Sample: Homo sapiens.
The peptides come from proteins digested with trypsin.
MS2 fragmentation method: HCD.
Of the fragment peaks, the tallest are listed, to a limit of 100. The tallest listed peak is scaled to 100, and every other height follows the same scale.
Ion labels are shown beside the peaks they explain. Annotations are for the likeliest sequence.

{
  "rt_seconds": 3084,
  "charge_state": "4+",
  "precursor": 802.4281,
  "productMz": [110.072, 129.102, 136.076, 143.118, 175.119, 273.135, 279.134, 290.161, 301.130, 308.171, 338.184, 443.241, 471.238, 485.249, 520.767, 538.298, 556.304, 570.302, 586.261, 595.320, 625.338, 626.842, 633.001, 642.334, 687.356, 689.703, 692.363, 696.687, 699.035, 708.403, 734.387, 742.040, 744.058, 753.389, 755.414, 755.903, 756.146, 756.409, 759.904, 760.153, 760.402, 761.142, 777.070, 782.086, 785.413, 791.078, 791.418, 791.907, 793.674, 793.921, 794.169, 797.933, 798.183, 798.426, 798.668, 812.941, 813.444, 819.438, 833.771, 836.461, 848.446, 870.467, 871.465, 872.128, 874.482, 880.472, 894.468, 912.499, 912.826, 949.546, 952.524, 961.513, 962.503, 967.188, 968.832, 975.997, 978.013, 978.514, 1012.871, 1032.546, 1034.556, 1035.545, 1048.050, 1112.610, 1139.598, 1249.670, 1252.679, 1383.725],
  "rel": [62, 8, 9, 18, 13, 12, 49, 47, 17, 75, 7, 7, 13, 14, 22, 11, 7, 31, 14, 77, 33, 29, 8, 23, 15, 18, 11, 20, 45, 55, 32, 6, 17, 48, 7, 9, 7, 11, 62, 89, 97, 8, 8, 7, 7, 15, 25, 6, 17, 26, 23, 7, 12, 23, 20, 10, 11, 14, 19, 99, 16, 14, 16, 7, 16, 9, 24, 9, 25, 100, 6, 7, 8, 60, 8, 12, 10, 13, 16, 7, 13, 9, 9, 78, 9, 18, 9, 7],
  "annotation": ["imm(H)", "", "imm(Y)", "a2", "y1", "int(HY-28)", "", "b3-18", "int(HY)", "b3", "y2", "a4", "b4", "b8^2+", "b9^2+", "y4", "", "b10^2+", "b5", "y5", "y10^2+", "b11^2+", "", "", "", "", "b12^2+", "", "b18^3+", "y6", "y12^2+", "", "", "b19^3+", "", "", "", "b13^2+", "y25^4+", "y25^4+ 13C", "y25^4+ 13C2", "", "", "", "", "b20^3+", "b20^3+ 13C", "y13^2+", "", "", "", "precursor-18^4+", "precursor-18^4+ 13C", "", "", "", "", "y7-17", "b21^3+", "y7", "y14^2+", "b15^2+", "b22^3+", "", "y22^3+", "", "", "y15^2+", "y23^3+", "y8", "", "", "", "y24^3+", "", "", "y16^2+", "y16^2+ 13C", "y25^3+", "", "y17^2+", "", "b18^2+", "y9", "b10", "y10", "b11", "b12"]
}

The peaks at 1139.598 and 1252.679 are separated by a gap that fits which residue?
The peaks are 113.081 apart, matching leucine or isoleucine (L/I) with residue mass 113.084.

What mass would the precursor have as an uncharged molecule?
Multiplying (m/z − 1.00728) by 4 gives a neutral mass of 3205.683 Da.

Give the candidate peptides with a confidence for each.
GLHYDVQRAVLMKIDAFHYIQLGTVYR (prob. 0.99)